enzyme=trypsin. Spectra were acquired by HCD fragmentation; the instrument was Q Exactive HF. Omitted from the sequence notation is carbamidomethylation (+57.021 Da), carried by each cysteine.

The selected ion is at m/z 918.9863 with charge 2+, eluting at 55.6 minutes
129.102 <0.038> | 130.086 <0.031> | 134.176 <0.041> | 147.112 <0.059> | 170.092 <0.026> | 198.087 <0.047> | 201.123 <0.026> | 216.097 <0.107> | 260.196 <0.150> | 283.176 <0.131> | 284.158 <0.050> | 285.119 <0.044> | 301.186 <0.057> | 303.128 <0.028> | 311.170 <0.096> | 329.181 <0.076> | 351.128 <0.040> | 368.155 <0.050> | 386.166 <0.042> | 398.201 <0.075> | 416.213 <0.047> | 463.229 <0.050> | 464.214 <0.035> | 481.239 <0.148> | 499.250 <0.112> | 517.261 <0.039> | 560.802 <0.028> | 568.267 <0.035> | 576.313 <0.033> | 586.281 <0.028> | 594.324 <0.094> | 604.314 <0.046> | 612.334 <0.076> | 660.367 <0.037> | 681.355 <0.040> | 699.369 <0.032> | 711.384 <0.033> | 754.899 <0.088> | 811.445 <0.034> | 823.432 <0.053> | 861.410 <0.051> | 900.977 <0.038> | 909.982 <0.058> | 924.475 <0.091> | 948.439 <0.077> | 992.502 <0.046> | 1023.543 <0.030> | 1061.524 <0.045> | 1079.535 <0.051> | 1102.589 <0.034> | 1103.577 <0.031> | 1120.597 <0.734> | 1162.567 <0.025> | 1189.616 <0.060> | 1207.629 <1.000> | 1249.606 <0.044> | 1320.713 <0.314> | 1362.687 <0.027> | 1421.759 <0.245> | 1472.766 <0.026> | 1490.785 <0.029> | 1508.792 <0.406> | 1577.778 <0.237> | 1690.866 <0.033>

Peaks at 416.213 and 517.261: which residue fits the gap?
Gap 101.048: threonine (T), residue mass 101.048.

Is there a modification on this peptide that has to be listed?
Negative.

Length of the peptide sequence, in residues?
17 residues in total.

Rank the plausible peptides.
- GGTISTISPVTYREDIK (prob. 0.99)

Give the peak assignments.
y1-H2O: 129.102
y1-NH3: 130.086
y1: 147.112
b3-H2O: 198.087
IS internal: 201.123
b3: 216.097
y2: 260.196
SPV internal: 284.158
a4: 301.186
b4-H2O: 311.170
b4: 329.181
b5-H2O: 398.201
b5: 416.213
b6-H2O: 499.250
b6: 517.261
y9^2+: 560.802
y10^2+: 604.314
b7-H2O: 612.334
y5: 660.367
b8-H2O: 699.369
y12^2+: 711.384
y13^2+: 754.899
y14^2+: 811.445
y6: 823.432
precursor-H2O^2+: 909.982
y7: 924.475
y8: 1023.543
y9-H2O: 1102.589
y9-NH3: 1103.577
y9: 1120.597
y10-H2O: 1189.616
y10: 1207.629
y11: 1320.713
y12: 1421.759
y13-H2O: 1490.785
y13: 1508.792
b15: 1577.778
b16: 1690.866

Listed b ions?
b3, b4, b5, b6, b15 and b16.

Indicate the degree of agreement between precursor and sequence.
The deviation from the calculated m/z of 918.9887 is -2.6 ppm.

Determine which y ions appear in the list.
y1, y2, y5, y6, y7, y8, y9, y10, y11, y12, y13 and y14.